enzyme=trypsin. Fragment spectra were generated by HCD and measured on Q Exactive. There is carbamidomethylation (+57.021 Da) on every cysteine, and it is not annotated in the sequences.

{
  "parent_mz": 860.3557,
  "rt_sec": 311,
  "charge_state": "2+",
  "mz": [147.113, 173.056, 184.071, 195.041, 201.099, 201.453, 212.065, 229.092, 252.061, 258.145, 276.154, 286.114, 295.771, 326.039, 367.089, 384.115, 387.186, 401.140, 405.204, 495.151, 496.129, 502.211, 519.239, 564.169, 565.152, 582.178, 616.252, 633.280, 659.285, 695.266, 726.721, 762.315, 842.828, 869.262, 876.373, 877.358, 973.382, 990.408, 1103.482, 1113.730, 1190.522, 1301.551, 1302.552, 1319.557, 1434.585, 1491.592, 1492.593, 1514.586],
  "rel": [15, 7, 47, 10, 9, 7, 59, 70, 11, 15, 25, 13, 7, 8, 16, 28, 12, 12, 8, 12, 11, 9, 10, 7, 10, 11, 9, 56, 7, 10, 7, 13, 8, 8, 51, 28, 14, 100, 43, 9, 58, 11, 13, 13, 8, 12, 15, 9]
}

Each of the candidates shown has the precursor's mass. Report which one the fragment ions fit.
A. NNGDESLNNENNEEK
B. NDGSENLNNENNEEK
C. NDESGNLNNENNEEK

A. The number of matched b and y ions is 16 for A, 9 for B and 9 for C.

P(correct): 0.99
Interpreted peaks:
147.113: y1
173.056: internal GD
201.099: a2
212.065: b2-NH3
229.092: b2
258.145: y2-H2O
276.154: y2
286.114: b3
384.115: b4-NH3
387.186: y3-H2O
401.140: b4
405.204: y3
502.211: y4-NH3
519.239: y4
616.252: y5-NH3
633.280: y5
762.315: y6
876.373: y7
973.382: y8-NH3
990.408: y8
1103.482: y9
1190.522: y10
1301.551: y11-H2O
1302.552: y11-NH3
1319.557: y11
1434.585: y12
1491.592: y13
1492.593: y13 M+1